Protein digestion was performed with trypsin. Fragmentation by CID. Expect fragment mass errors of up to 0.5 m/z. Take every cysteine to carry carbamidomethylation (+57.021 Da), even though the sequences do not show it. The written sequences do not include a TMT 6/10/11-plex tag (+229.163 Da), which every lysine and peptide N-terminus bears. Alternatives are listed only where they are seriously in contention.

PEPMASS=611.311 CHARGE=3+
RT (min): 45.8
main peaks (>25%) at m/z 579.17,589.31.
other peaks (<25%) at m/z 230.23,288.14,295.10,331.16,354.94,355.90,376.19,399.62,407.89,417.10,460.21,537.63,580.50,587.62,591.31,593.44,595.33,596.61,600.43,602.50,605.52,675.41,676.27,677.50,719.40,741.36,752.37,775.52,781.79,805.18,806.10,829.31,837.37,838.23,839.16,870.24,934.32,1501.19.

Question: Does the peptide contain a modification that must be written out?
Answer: No, none to report.

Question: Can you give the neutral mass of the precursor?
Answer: From (m/z − 1.00728) × 3 we get 1830.911 Da.

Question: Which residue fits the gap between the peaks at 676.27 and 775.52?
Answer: Delta = 99.25; match: valine (V) (residue mass 99.07).

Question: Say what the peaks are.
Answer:
  589.31 y4
  579.17 y10^2
  752.37 y13^2 +MTD
  676.27 b4
  775.52 b5 +V
  605.52 p-18^3

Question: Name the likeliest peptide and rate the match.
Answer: VMTDVAGNPEEERR - 0.99

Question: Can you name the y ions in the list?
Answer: y4, y10 and y13.

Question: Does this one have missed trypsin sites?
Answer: The chain stayed uncut after R13, which makes 1.

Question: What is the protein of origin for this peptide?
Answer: SWI/SNF-related matrix-associated actin-dependent regulator of chromatin subfamily D member 3 (SMARCD3, Q6STE5, Homo sapiens), residues 433 to 446; the same sequence is also encoded elsewhere (other genes: 1).